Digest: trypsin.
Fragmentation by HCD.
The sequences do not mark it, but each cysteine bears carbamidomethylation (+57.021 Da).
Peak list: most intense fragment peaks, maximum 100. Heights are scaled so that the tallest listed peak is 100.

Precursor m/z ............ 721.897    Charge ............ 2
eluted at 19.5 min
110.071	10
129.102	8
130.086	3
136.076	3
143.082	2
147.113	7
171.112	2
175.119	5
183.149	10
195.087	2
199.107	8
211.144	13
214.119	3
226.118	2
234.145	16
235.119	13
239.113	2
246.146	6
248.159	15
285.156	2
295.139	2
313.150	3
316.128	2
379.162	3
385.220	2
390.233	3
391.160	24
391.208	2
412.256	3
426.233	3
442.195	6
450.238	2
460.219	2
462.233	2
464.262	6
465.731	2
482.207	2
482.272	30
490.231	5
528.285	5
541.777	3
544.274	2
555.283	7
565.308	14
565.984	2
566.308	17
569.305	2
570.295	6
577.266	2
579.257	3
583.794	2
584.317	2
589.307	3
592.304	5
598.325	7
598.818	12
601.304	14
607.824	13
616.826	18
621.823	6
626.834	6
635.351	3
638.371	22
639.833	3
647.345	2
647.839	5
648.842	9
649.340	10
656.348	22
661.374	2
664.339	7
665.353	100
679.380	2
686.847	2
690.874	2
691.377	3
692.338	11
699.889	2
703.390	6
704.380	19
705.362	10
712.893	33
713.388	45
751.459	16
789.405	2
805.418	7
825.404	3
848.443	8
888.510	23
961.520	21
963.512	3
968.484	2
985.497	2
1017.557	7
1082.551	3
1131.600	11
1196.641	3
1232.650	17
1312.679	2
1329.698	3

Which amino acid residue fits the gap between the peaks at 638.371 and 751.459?
Delta = 113.088; match: leucine or isoleucine (L/I) (residue mass 113.084).

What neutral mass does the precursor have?
First m/z − 1.00728, then × 2: 1441.779 Da.

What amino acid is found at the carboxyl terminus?
Lysine, written K.

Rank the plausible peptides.
IPTNEHLRPHTK
Confidence: 99%
Also possible: -

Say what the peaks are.
110.071 [imm. H] | 129.102 [y1-18] | 130.086 [y1-17] | 147.113 [y1] | 171.112 [internal-PT-28] | 183.149 [a2] | 199.107 [internal-PT] | 211.144 [b2] | 235.119 [internal-PH] | 239.113 [internal-HT] | 248.159 [y2] | 295.139 [internal-PTN-18] | 313.150 [internal-PTN] | 385.220 [y3] | 426.233 [b4] | 442.195 [internal-PTNE] | 464.262 [y4-18] | 482.272 [y4] | 555.283 [b5] | 566.308 [y9^2+] | 589.307 [b10-18^2+] | 598.325 [b10^2+] | 607.824 [y10-18^2+] | 616.826 [y10^2+] | 638.371 [y5] | 639.833 [b11-18^2+] | 648.842 [b11^2+] | 649.340 [b11^2+ isotope] | 656.348 [y11-18^2+] | 664.339 [a6] | 665.353 [y11^2+] | 692.338 [b6] | 712.893 [precursor-18^2+] | 713.388 [precursor-17^2+] | 751.459 [y6] | 805.418 [b7] | 888.510 [y7] | 961.520 [b8] | 1017.557 [y8] | 1131.600 [y9] | 1232.650 [y10] | 1312.679 [y11-17] | 1329.698 [y11]

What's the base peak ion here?
m/z 665.353 = y11^2+; the last 11 residues (PTNEHLRPHTK), charge 2+.

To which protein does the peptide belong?
Transformation/transcription domain-associated protein (TRRAP, Q9Y4A5), residues 100 to 111.

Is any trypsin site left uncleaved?
Count: 0.